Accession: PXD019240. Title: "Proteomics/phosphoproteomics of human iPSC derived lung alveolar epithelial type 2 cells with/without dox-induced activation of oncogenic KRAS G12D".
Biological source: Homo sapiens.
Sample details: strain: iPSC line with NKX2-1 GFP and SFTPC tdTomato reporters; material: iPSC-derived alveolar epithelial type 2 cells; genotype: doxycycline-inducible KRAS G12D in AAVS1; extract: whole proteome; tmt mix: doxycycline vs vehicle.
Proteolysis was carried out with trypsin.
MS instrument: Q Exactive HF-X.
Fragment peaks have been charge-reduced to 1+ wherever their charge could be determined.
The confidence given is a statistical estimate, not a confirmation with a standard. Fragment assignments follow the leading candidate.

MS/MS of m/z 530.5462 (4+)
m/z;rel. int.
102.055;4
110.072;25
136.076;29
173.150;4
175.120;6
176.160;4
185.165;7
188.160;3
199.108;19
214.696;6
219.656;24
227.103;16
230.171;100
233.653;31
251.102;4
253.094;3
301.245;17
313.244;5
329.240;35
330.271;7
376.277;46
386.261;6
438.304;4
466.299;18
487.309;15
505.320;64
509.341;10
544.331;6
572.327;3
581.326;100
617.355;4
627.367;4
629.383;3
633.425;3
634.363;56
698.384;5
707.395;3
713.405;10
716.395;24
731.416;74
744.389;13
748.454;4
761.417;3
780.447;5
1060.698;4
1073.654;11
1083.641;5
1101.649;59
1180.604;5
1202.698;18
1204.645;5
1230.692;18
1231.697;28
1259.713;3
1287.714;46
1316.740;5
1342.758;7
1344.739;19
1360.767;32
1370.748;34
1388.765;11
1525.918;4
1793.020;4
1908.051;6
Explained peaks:
m/z 376.28: y1
m/z 505.32: y2
m/z 634.36: y3
m/z 731.42: y4
m/z 329.24: b1
m/z 466.30: b2
m/z 233.65: b2²⁺
m/z 581.33: b3
m/z 744.39: b4
m/z 1101.65: b5
m/z 1230.69: b6
m/z 1287.71: b7
m/z 1388.77: b8
m/z 487.31: y2-H2O
m/z 713.41: y4-H2O
m/z 761.42: y9-NH3²⁺
m/z 1083.64: b5-H2O
m/z 1370.75: b8-H2O
m/z 301.25: a1
m/z 438.30: a2
m/z 716.40: a4
m/z 1073.65: a5
m/z 1202.70: a6
m/z 1259.71: a7
m/z 1360.77: a8
m/z 199.11: internal TP
m/z 227.10: internal PE
m/z 253.09: internal HD
m/z 544.33: internal K[TMT6plex]EG
m/z 707.40: internal YK[TMT6plex]EG
m/z 102.06: immonium E
m/z 110.07: immonium H
m/z 136.08: immonium Y
m/z 230.17: whole tag
Candidate: [TMT6plex]-VHDYK[TMT6plex]EGTPEEK[TMT6plex] - almost certain, 99%
Elemental formula: C86[13C]12H154N19[15N]3O29
Calculated mass: 2118.1566 Da
Precursor error: -0.4 ppm
Share of listed intensity explained: 82%
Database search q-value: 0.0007
Taxon: Homo sapiens
Precursor neutral mass: 2118.156 Da